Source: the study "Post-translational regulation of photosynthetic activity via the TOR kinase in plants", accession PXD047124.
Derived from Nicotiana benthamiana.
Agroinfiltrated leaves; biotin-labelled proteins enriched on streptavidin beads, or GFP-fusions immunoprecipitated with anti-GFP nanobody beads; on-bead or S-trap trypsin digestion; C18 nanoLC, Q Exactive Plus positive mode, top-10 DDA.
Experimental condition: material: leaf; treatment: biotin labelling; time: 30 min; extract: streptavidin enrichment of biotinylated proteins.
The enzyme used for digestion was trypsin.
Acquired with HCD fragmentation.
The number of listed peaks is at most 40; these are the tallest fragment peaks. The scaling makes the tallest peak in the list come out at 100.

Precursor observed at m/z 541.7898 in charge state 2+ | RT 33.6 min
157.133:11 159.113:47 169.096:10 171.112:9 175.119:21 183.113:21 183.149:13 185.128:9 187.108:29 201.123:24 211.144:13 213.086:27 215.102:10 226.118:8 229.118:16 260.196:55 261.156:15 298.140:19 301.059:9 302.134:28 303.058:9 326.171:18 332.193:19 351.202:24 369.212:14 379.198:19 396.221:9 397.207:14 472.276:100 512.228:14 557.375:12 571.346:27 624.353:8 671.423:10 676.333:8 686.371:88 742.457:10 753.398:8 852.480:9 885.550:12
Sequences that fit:
* [Gln->pyro-Glu]-QVSVDVPDIK | confident
PTMs: cyclisation to pyroglutamate on the N-terminus
Chemical formula: C48H79N11O17
Matched intensity: 69%
Bond coverage: 5 of 9
Measured neutral mass: 1081.565 Da
Order not shown by the fragments: Q1-S3, P7-D8, I9-K10
Identified fragments:
m/z 159.113: internal-VS-CO
m/z 169.096: internal-VS-H2O
m/z 183.113: a2
m/z 187.108: internal-VS
m/z 201.123: internal-DI-CO
m/z 213.086: internal-PD
m/z 215.102: internal-VD
m/z 229.118: internal-DI
m/z 260.196: y2
m/z 298.140: b3
m/z 302.134: internal-SVD
m/z 326.171: internal-PDI
m/z 369.212: a4
m/z 379.198: b4-H2O
m/z 397.207: b4
m/z 472.276: y4
m/z 571.346: y5
m/z 686.371: y6